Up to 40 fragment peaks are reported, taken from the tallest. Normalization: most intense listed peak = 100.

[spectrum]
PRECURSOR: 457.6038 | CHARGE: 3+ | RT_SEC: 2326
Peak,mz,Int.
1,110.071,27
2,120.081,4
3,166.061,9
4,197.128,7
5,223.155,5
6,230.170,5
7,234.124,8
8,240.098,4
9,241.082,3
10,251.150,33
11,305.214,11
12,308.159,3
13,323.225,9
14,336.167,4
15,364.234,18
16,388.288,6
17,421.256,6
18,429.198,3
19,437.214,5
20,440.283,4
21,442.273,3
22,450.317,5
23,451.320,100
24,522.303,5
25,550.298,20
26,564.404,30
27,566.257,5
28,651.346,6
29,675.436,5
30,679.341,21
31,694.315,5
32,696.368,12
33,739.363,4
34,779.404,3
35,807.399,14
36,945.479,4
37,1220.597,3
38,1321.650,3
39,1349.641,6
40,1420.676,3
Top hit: IHLGEEQLK[TMTpro] (99%)
Precursor mass error: +0.4 ppm | Matched intensity: 72% | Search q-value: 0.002 | Protein match: Protein Shroom2 (Shroom2, Q7TP36) | Position in protein: 1403-1411 | Organism: Rattus norvegicus | Measured neutral mass: 1369.790 Da
Annotation: 451.320 y_1, 564.404 y_2, 251.150 b_2, 364.234 b_3, 421.256 b_4, 550.298 b_5, 679.341 b_6, 807.399 b_7, 675.436 y_3-NH3, 223.155 a_2, 522.303 a_5, 651.346 a_6, 779.404 a_7, 429.198 int. LGEE, 437.214 int. HLGE, 110.071 H immonium, 305.214 tag ion

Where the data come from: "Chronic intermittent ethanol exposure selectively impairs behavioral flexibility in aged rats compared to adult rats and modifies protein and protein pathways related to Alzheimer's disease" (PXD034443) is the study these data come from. The specimen is from Rattus norvegicus. Experimental condition: material: hippocampus; time: young adult (8 weeks old at start); tmt mix: ethanol gavage and water gavage rats; fraction: 15. The protein sample was treated with trypsin for digestion. The spectra were recorded on Q Exactive HF.